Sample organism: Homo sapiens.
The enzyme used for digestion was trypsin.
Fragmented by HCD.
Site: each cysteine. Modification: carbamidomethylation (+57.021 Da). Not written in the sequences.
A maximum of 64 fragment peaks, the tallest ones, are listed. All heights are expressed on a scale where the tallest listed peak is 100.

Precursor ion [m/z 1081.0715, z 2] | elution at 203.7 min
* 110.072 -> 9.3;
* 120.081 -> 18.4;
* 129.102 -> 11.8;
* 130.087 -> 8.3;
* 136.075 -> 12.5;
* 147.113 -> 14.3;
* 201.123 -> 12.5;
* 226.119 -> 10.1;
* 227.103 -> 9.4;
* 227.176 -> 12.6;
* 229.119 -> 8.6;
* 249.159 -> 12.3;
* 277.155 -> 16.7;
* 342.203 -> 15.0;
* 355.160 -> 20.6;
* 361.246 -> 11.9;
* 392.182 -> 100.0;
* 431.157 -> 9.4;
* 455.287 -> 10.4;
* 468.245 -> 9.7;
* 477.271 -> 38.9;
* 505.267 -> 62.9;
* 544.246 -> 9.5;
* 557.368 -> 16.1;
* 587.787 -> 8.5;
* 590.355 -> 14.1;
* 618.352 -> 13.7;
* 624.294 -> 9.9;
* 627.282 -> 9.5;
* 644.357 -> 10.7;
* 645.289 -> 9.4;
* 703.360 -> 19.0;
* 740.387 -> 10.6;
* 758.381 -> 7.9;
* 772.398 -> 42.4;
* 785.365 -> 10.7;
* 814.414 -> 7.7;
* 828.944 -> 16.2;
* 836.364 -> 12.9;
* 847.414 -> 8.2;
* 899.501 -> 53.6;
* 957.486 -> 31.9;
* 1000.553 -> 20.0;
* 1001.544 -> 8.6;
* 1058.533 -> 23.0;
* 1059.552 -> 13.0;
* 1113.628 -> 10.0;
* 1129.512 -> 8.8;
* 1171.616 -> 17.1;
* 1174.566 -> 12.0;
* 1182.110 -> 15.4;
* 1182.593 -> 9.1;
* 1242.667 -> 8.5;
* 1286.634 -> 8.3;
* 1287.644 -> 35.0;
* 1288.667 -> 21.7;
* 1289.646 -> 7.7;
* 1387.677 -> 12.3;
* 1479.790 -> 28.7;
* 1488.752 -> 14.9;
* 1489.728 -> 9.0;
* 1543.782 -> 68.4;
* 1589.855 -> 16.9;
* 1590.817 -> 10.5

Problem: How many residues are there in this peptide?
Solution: It contains 19 residues.

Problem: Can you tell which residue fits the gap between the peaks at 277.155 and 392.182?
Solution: The spacing of 115.027 matches aspartate (D), whose residue mass is 115.027.

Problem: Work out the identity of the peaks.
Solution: y1-H2O 129.102, y1-NH3 130.087, imm(Y) 136.075, y1 147.113, VT internal 201.123, IL internal 227.176, DI internal 229.119, a2 249.159, b2 277.155, DIL internal 342.203, y3 361.246, b3 392.182, PGM[Oxidation]E internal 431.157, a4 477.271, b4 505.267, PGM[Oxidation]EL internal 544.246, y5 557.368, a5 590.355, b5 618.352, PGM[Oxidation]ELT internal 645.289, y14++ 772.398, y15++ 828.944, y8 899.501, y9 1000.553, y10 1113.628, y11 1242.667, y14-CH4SO 1479.790, y14 1543.782

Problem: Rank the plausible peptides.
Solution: LYDILPGM[Oxidation]ELTPMNPVTLK - very high

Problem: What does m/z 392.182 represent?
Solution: mz=392.182; ion=b3; description=the first 3 residues (LYD), charge 1+

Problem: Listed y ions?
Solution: y1, y3, y5, y8, y9, y10, y11, y14 and y15.

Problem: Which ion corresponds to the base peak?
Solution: The peak at m/z 392.182 is the ion b3, which here means the first 3 residues (LYD), charge 1+.